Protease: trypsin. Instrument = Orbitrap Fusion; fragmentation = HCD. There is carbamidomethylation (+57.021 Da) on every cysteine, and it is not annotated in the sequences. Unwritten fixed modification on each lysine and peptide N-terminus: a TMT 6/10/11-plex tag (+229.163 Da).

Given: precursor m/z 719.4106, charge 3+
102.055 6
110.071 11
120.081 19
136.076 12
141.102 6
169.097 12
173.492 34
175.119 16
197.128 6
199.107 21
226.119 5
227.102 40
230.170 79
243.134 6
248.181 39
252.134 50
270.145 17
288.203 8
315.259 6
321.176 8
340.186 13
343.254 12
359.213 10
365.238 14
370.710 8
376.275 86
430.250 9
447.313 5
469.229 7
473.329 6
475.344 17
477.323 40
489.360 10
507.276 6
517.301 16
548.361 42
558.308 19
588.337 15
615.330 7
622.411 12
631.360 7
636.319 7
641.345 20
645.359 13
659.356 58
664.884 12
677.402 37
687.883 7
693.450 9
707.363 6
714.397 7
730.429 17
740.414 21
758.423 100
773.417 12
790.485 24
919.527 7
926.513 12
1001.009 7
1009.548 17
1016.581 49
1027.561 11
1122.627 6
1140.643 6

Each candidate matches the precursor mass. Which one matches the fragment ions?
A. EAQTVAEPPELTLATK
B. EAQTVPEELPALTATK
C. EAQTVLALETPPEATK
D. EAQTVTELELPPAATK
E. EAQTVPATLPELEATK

Selected: E, EAQTVPATLPELEATK. The matched b and y ions number 8 for A, 8 for B, 9 for C, 8 for D and 15 for E.

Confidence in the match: very high
Fragment assignments: 102.055 is immonium E, 141.102 is internal-PA-CO, 169.097 is internal-PA, 197.128 is internal-VP, 199.107 is internal-PE-CO, 227.102 is internal-PE, 230.170 is intact tag, 243.134 is internal-EL, 252.134 is internal-PAT-H2O, 270.145 is internal-PAT, 340.186 is internal-LPE, 359.213 is b1, 376.275 is y1, 430.250 is b2, 469.229 is internal-PELE, 477.323 is y2, 548.361 is y3, 558.308 is b3, 631.360 is a4, 641.345 is b4-H2O, 659.356 is b4, 677.402 is y4, 730.429 is a5, 740.414 is b5-H2O, 758.423 is b5, 790.485 is y5, 919.527 is y6, 926.513 is b7, 1009.548 is b8-H2O, 1016.581 is y7, 1027.561 is b8, 1122.627 is b9-H2O, 1140.643 is b9